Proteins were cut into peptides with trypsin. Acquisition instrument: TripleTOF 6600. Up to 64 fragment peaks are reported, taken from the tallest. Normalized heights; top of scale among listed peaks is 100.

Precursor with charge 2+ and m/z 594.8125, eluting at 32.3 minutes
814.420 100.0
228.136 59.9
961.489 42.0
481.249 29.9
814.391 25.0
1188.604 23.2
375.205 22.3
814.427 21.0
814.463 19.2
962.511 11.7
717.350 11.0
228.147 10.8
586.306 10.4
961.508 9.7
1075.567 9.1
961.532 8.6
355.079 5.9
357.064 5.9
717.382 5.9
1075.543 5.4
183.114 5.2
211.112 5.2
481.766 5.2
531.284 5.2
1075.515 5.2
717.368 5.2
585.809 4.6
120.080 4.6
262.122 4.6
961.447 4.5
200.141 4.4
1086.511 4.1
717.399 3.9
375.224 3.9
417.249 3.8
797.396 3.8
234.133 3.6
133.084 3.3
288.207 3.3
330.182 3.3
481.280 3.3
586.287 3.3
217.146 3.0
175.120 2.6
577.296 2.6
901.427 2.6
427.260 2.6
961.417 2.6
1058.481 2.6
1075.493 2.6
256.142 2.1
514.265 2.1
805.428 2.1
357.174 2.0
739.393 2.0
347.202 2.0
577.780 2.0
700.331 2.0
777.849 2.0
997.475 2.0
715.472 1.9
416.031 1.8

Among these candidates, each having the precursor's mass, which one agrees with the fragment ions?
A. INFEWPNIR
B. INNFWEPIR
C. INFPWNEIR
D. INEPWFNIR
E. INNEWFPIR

Final answer: C, INFPWNEIR.

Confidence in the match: 99%
Peak identities:
* 175.120 = y1
* 288.207 = y2
* 417.249 = y3
* 531.284 = y4
* 717.368 = y5
* 814.420 = y6
* 961.489 = y7
* 481.249 = y7++
* 1075.543 = y8
* 228.136 = b2
* 375.205 = b3
* 901.427 = b7
* 514.265 = y4-NH3
* 700.331 = y5-NH3
* 797.396 = y6-NH3
* 211.112 = b2-NH3
* 997.475 = b8-NH3
* 200.141 = a2
* 347.202 = a3
* 585.809 = p-H2O++
* 586.306 = p-NH3++
* 262.122 = internal-NF
* 357.174 = internal-NEI
* 120.080 = immonium F